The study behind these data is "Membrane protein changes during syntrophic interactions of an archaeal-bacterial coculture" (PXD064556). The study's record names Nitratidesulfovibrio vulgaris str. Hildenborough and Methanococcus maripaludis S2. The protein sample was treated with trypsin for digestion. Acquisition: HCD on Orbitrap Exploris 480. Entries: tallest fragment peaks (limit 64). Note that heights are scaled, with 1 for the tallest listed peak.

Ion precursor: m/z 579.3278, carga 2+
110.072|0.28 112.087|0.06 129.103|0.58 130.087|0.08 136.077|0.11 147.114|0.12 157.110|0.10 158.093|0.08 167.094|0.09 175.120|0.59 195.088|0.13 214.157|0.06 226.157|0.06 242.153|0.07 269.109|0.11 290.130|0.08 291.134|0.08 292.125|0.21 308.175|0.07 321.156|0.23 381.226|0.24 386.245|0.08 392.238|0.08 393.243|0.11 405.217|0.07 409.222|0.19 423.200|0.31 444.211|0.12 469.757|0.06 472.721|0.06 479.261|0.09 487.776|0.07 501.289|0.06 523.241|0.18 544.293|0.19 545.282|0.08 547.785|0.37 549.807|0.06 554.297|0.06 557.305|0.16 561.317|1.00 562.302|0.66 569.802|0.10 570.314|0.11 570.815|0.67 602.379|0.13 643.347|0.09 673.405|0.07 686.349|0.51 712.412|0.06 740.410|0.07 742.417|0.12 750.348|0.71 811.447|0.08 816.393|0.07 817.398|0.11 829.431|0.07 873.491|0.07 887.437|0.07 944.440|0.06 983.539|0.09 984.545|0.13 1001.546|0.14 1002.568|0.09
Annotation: y1 (175.120), y7 (673.405), y9 (873.491), y10 (1001.546), b7 (740.410), b8 (811.447), b10 (983.539), y1-H2O (157.110), y1-NH3 (158.093), a7 (712.412), parent-H2O 2+ (570.314), parent-NH3 2+ (570.815), immonium R-NH3 (112.087)
ID: RQAEAALATAR
Estimated probability: 99%
Modifications: none | Monoisotopic mass: 1156.6313 Da | Intensity explained: 20% | Bonds covered: 6 of 10 | From protein: YhaN AAA domain-containing protein (DVU_0069, Q72FZ4) | Protein's organism: Nitratidesulfovibrio vulgaris | Observed mass: 1156.641 Da | Residues the ladder does not order: A3-E4, A5-L7, T9-A10